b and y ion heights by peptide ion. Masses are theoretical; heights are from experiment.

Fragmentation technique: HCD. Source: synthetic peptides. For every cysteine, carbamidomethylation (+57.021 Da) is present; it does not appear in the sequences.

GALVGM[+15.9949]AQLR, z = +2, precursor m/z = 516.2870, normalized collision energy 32
- m_z:129.066, int:3.00, label:b2
- m_z:175.119, int:7.14, label:y1
- m_z:242.150, int:57.13, label:b3
- m_z:288.203, int:3.67, label:y2
- m_z:317.671, int:2.21, label:y5 2+
- m_z:341.218, int:3.28, label:b4
- m_z:346.181, int:1.85, label:y6 2+
- m_z:395.716, int:7.01, label:y7 2+
- m_z:398.240, int:0.80, label:b5
- m_z:416.262, int:4.28, label:y3
- m_z:452.258, int:2.48, label:y8 2+
- m_z:487.299, int:12.61, label:y4
- m_z:616.312, int:0.33, label:b7
- m_z:634.334, int:9.93, label:y5
- m_z:691.356, int:100.00, label:y6
- m_z:790.424, int:35.06, label:y7
- m_z:903.508, int:2.77, label:y8

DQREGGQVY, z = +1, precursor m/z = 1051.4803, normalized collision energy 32
- m_z:244.093, int:3.19, label:b2
- m_z:400.194, int:4.02, label:b3
- m_z:529.237, int:1.83, label:b4
- m_z:643.279, int:3.23, label:b6
- m_z:771.338, int:2.31, label:b7
- m_z:808.395, int:2.43, label:y7
- m_z:870.406, int:3.61, label:b8
- m_z:936.453, int:100.00, label:y8

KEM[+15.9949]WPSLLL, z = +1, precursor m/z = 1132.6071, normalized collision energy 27
- m_z:405.180, int:7.92, label:b3
- m_z:542.355, int:46.51, label:y5
- m_z:591.260, int:99.76, label:b4
- m_z:688.312, int:8.36, label:b5
- m_z:728.434, int:35.74, label:y6
- m_z:875.470, int:8.12, label:y7
- m_z:888.428, int:52.05, label:b7
- m_z:1001.512, int:100.00, label:b8

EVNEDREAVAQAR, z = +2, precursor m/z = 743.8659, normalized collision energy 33
- m_z:175.119, int:61.52, label:y1
- m_z:445.252, int:16.44, label:y4
- m_z:450.754, int:100.00, label:y8 2+
- m_z:508.268, int:57.18, label:y9 2+
- m_z:615.357, int:15.92, label:y6
- m_z:621.291, int:14.31, label:b11 2+
- m_z:679.345, int:47.53, label:y12 2+
- m_z:1113.517, int:12.23, label:b10
- m_z:1241.576, int:14.53, label:b11

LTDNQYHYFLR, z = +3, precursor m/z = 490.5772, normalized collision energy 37
- m_z:175.119, int:42.99, label:y1
- m_z:215.139, int:8.14, label:b2
- m_z:288.203, int:15.56, label:y2
- m_z:368.200, int:25.37, label:y5 2+
- m_z:435.271, int:35.79, label:y3
- m_z:449.732, int:6.22, label:y6 2+
- m_z:513.761, int:1.93, label:y7 2+
- m_z:570.783, int:10.13, label:y8 2+
- m_z:598.335, int:88.48, label:y4
- m_z:628.296, int:8.39, label:y9 2+
- m_z:678.820, int:6.00, label:y10 2+
- m_z:735.394, int:100.00, label:y5
- m_z:898.457, int:56.40, label:y6
- m_z:1026.516, int:11.40, label:y7
- m_z:1140.558, int:7.15, label:y8
- m_z:1255.585, int:1.29, label:y9

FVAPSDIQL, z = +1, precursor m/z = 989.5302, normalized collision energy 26
- m_z:247.144, int:2.55, label:b2
- m_z:260.160, int:4.95, label:y2
- m_z:318.181, int:4.35, label:b3
- m_z:373.245, int:2.11, label:y3
- m_z:502.266, int:1.87, label:b5
- m_z:617.293, int:10.28, label:b6
- m_z:672.356, int:100.00, label:y6
- m_z:730.377, int:29.30, label:b7
- m_z:743.393, int:45.24, label:y7
- m_z:858.436, int:17.76, label:b8